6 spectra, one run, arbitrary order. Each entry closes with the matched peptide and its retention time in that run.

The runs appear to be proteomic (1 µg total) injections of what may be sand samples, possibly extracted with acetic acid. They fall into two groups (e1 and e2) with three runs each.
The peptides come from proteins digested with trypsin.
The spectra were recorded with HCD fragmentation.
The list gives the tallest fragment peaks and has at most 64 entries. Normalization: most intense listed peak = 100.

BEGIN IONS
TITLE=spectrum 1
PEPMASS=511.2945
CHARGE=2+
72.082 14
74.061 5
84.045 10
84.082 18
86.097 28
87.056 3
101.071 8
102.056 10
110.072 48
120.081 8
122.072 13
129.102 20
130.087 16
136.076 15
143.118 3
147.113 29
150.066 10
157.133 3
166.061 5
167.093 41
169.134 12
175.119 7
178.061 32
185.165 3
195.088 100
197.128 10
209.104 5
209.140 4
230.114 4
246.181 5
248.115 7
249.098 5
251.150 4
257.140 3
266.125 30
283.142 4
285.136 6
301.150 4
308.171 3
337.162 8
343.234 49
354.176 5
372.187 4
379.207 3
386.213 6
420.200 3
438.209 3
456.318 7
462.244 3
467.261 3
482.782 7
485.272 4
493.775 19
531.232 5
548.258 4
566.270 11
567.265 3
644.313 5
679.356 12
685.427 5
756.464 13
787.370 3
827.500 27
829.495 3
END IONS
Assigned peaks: b2 at 195.088, y3 at 343.234, H immonium at 110.072, a2 at 167.093, b3 at 266.125, y1 at 147.113, L/I immonium at 86.097, y8 at 827.500, y1-H2O at 129.102, K-NH3 immonium at 84.082, y1-NH3 at 130.087, V immonium at 72.082, y7 at 756.464, b7 at 679.356, internal-PV-CO at 169.134, b6 at 566.270, Q-NH3 immonium at 84.045, internal-PV at 197.128, Q immonium at 101.071, b4 at 337.162, y9++ at 482.782, y4 at 456.318, b3-H2O at 248.115, T immonium at 74.061, y6 at 685.427, y2 at 246.181, internal-HA at 209.104, internal-AATQ at 372.187, b6-H2O at 548.258, internal-ATQ-H2O at 283.142, internal-TQ at 230.114, internal-ATQ at 301.150, b5-H2O at 420.200, b5 at 438.209
Peptide call: GHAATQLPVK
Assignment confidence: 0.99
Recorded at 11.6 min

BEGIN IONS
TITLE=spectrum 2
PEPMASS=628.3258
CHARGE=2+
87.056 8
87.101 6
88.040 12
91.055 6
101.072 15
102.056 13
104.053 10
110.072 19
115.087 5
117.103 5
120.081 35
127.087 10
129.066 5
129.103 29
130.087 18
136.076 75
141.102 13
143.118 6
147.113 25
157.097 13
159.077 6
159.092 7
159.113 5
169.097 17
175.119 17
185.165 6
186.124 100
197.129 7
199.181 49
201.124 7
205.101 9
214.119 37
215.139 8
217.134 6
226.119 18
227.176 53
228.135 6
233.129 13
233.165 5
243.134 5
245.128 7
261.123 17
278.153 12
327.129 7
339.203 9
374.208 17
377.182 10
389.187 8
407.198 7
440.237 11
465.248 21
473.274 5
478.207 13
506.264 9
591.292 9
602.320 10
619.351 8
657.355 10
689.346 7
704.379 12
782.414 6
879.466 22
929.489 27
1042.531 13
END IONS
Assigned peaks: a2 at 186.124, Y immonium at 136.076, b2 at 214.119, y1-H2O at 129.103, y1 at 147.113, y7 at 879.466, y1-NH3 at 130.087, internal-YP at 261.123, internal-PYL at 374.208, y8 at 1042.531, E immonium at 102.056, internal-YP-CO at 233.129, y2 at 278.153, y7++ at 440.237, b3 at 377.182, M immonium at 104.053, y5-NH3 at 602.320, y4 at 506.264, y5 at 619.351, a1 at 87.056, y3-H2O at 389.187, y3 at 407.198, y6 at 782.414, internal-PYLV at 473.274
Peptide call: NVYPYLVEMK
Assignment confidence: 0.99
Recorded at 49.2 min

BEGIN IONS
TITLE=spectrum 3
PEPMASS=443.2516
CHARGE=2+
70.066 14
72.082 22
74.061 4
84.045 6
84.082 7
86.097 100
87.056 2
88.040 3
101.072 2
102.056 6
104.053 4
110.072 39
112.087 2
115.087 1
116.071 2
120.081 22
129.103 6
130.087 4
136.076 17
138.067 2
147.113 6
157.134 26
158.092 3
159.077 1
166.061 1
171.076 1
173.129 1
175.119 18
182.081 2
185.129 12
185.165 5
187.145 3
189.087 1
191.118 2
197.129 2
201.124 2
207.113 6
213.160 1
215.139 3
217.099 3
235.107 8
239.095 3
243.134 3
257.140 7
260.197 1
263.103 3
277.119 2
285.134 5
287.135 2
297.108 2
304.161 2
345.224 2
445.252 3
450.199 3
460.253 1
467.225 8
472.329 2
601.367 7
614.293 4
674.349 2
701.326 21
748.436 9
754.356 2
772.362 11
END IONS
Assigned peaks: L/I immonium at 86.097, H immonium at 110.072, internal-LA-CO at 157.134, F immonium at 120.081, y1 at 175.119, internal-LA at 185.129, y6 at 748.436, a2 at 257.140, y5 at 601.367, E immonium at 102.056, E-H2O immonium at 84.045, b2 at 285.134, y1-NH3 at 158.092, internal-EI-CO at 215.139, internal-EI at 243.134, R-NH3 immonium at 112.087, y4 at 472.329, internal-FE at 277.119
Peptide call: HFEILAR
Assignment confidence: 0.95
Recorded at 26.8 min

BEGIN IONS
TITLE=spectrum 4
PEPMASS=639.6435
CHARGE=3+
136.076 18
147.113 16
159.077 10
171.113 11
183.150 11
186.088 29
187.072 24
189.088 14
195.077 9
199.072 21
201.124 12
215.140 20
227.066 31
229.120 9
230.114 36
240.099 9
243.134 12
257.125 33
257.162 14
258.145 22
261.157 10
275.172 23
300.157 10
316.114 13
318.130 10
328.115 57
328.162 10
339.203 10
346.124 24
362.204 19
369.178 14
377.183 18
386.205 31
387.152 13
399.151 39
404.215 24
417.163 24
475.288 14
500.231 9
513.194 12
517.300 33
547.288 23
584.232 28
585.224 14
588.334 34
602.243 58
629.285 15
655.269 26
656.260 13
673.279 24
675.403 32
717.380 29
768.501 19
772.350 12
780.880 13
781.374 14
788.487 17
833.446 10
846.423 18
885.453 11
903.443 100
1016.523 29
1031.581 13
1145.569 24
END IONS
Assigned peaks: y8 at 903.443, b6 at 602.243, b3-H2O at 328.115, b4-H2O at 399.151, y5 at 588.334, y4 at 517.300, internal-ANA at 257.125, y3-H2O at 386.205, b2-H2O at 227.066, y6 at 717.380, internal-AN at 186.088, y9 at 1016.523, b6-H2O at 584.232, b7-H2O at 655.269, y10 at 1145.569, b3 at 346.124, y3 at 404.215, b7 at 673.279, internal-GE at 187.072, b4 at 417.163, y2 at 275.172, y2-NH3 at 258.145, internal-EI-CO at 215.140, y7 at 846.423, y1 at 147.113, y2-H2O at 257.162, internal-GEEA at 387.152, b7-NH3 at 656.260, internal-GEE at 316.114, b8 at 772.350, internal-EI at 243.134, internal-VE-CO at 201.124, b5-H2O at 513.194, internal-AV at 171.113, internal-ANAA at 328.162, internal-GE-CO at 159.077, internal-AVE at 300.157, a3 at 318.130, internal-VE at 229.120
Peptide call: [Acetyl]-SDTANAAVEIGEEALEQK
Assignment confidence: 0.99
Probably mixed in: TQFVAPLQNEISLLTNK [z=3] - b2 at 230.114, y2 at 261.157, y3 at 362.204, b3 at 377.183, y4 at 475.288, b5 at 547.288, y6 at 675.403, y7 at 788.487, y9 at 1031.581
Recorded at 72.4 min

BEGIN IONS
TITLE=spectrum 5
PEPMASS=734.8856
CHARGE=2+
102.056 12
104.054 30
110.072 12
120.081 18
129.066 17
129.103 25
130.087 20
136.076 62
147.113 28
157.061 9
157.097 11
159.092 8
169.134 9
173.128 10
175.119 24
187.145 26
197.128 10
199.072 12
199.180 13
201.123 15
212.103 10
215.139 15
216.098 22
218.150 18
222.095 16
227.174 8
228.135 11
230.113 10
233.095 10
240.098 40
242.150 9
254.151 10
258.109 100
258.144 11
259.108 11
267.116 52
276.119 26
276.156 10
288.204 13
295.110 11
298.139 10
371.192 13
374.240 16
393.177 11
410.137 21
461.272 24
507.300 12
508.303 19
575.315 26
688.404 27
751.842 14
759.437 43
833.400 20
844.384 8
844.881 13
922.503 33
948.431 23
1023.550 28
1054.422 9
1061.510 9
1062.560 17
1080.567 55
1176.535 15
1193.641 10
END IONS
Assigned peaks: b3-H2O at 258.109, Y immonium at 136.076, y11 at 1080.567, y8 at 759.437, y9 at 922.503, y10 at 1023.550, y1 at 147.113, y7 at 688.404, internal-TL-CO at 187.145, b3 at 276.119, y6 at 575.315, y1-H2O at 129.103, y5 at 461.272, y1-NH3 at 130.087, y2 at 218.150, y11-H2O at 1062.560, y4 at 374.240, y2-NH3 at 201.123, internal-TL at 215.139, b4-H2O at 371.192, internal-LN at 228.135, internal-GTYA at 393.177, internal-GV at 157.097, internal-TL-H2O at 197.128, b2-H2O at 157.061
Peptide call: SSTLGTYALNSGVAK
Assignment confidence: 0.99
Recorded at 35.6 min

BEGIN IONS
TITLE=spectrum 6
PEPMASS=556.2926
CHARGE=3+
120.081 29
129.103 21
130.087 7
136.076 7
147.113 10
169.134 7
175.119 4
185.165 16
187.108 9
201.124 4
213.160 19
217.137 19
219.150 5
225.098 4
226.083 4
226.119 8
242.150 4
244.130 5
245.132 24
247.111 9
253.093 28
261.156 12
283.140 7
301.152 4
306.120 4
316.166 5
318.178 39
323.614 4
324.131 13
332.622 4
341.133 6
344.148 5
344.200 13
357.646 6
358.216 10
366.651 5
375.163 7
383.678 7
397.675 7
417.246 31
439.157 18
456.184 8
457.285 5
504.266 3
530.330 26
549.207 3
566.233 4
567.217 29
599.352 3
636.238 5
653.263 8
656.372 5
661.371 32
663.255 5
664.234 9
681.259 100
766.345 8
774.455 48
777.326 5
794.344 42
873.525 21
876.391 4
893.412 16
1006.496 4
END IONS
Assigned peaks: b6 at 681.259, y7 at 774.455, b7 at 794.344, y3 at 318.178, y6 at 661.371, y4 at 417.246, b5 at 567.217, b2 at 253.093, y5 at 530.330, internal-IM at 245.132, y8 at 873.525, y1-H2O at 129.103, internal-IM-CO at 217.137, internal-IV at 213.160, b4 at 439.157, b8 at 893.412, internal-IV-CO at 185.165, internal-VIM at 344.200, b3 at 324.131, y2 at 261.156, y1 at 147.113, internal-IML at 358.216, b6-NH3 at 664.234, a7 at 766.345, a6 at 653.263, y1-NH3 at 130.087, b7++ at 397.675, b6++ at 341.133, internal-IVIM at 457.285, y2-NH3 at 244.130, b6-H2O at 663.255, b9 at 1006.496, y3-NH3 at 301.152, a2 at 225.098, b8-NH3 at 876.391, b3-H2O at 306.120, b6-NH3++ at 332.622, b5-H2O at 549.207
Peptide call: DHADQNIVIMLVGNK
Assignment confidence: 0.99
Recorded at 59.1 min